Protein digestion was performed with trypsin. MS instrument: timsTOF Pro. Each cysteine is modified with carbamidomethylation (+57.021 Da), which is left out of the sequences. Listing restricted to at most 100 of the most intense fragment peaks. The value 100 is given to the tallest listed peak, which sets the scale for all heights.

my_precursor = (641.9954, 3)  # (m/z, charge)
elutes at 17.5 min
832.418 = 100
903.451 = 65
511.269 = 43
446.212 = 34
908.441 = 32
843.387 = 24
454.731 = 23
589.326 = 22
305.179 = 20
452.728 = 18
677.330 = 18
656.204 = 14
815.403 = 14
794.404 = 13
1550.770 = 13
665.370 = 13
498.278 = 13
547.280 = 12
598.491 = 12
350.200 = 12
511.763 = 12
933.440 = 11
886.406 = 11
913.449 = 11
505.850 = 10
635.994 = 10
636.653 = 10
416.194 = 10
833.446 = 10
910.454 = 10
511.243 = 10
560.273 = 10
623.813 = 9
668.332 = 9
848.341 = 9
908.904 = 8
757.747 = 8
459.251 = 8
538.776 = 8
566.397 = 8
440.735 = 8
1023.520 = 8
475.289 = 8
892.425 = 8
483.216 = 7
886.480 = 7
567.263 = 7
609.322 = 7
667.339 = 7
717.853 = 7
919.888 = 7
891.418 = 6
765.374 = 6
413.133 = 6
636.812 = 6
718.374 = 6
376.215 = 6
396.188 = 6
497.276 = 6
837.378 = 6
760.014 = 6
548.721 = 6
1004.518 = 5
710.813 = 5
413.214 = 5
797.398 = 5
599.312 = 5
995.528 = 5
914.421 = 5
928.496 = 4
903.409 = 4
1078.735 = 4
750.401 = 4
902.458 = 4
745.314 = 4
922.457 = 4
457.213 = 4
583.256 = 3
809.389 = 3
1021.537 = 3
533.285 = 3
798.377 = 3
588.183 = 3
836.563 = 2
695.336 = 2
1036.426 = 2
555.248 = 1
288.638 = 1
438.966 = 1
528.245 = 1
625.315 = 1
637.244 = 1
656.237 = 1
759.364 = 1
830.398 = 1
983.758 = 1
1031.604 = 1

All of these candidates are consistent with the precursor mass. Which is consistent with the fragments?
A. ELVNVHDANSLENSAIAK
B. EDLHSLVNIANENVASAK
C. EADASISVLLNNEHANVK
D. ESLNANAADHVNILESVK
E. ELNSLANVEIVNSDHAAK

Answer B: EDLHSLVNIANENVASAK. Per candidate, the matched b and y ions number 0 for A, 14 for B, 0 for C, 1 for D and 0 for E.

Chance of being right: 0.99
What each peak is:
y3 305.179
y4 376.215
y5 475.289
y6 589.326
y7 718.374
y8 832.418
y9 903.451
b6 695.336
b7 794.404
b8 908.441
b8++ 454.731
b9 1021.537
b9++ 511.269
b12++ 668.332
y8-NH3 815.403
b6-H2O 677.330
b8-NH3 891.418
b8-NH3++ 446.212
b9-NH3 1004.518
a6 667.339
precursor-H2O+++ 635.994
int. NIAN 413.214